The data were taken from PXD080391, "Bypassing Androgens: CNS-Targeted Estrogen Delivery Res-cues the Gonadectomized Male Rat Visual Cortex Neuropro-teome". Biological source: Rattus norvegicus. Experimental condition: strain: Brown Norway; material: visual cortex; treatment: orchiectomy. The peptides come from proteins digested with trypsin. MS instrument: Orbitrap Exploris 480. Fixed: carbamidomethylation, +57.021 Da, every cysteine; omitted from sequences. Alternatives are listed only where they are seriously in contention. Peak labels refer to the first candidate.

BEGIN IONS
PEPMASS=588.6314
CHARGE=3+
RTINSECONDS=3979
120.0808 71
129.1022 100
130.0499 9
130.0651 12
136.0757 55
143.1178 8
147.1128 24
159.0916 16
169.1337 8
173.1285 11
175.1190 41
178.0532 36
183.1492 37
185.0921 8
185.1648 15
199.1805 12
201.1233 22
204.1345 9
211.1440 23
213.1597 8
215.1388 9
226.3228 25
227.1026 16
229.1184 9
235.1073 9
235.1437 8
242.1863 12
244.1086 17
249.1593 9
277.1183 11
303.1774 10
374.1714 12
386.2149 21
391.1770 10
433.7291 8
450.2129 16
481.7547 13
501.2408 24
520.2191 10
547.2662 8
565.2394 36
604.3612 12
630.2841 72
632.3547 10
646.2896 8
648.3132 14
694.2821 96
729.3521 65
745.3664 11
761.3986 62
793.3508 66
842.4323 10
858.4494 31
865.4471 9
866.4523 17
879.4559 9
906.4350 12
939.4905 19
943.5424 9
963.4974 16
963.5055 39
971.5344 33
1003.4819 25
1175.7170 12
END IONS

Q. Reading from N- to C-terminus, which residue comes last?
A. Arginine [R].

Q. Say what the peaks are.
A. 694.2821 -> y5 | 630.2841 -> y5-CH4SO | 120.0808 -> imm(F) | 793.3508 -> y6 | 729.3521 -> y6-CH4SO | 761.3986 -> b6 | 175.1190 -> y1 | 565.2394 -> y4 | 971.5344 -> b8 | 858.4494 -> b7 | 1003.4819 -> y8 | 501.2408 -> y4-CH4SO | 386.2149 -> y3-CH4SO | 939.4905 -> y8-CH4SO | 159.0916 -> imm(W) | 450.2129 -> y3 | 242.1863 -> b2 | 604.3612 -> a5 | 374.1714 -> int FEP | 906.4350 -> y7 | 391.1770 -> int GWF | 520.2191 -> int GWFE | 303.1774 -> y2 | 632.3547 -> b5 | 842.4323 -> y7-CH4SO | 943.5424 -> a8

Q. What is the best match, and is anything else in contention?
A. IKGWFEPLVEDM[+15.9949]QR - 99%

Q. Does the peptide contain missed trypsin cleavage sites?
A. The chain stayed uncut after K2, which makes 1.

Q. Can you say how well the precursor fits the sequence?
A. Computed m/z 588.6310, giving +0.6 ppm error.